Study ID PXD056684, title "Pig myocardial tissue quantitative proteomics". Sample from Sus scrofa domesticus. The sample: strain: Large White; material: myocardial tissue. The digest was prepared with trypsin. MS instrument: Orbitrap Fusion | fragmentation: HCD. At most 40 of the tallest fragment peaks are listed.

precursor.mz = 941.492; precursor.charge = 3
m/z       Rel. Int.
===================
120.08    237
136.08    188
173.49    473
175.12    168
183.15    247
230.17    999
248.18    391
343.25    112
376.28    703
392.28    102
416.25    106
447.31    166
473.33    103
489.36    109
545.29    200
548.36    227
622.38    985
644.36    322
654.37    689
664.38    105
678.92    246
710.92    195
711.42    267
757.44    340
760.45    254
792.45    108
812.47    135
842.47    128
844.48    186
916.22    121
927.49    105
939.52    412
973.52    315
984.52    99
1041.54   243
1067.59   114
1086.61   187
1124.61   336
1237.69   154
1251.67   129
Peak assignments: 376.28 = y1 +K[TMT6plex], 447.31 = y2 +A, 548.36 = y3 +T, 711.42 = y4 +Y, 812.47 = y5 +T, 927.49 = y6 +D, 984.52 = y7 +G, 1041.54 = y8 +G, 1251.67 = y10 +PI, 416.25 = b1 +[TMT6plex]-W, 545.29 = b2 +E, 644.36 = b3 +V, 757.44 = b4 +I, 844.48 = b5 +S, 973.52 = b6 +E, 1086.61 = b7 +L, 136.08 = Imm-Y, 230.17 = whole tag
Best hit: [TMT6plex]-WEVISELQNDQPIGGDTYTAK[TMT6plex] (confidence 99%)
Formula: C120[13C]8H198N28[15N]2O41
Matched intensity: 46%
Bonds covered: 16 of 20
Precursor neutral mass: 2821.454 Da
Stretches of unproven order: Q8-Q11, P12-I13
Probable co-eluting peptide: [TMT6plex]-M[Oxidation]K[TMT6plex]IPFTDIYIGGAPPEILQSR [z=3] - 175.12 = y1, 842.47 = y7, 939.52 = y8, 1067.59 = y10, 1124.61 = y11, 1237.69 = y12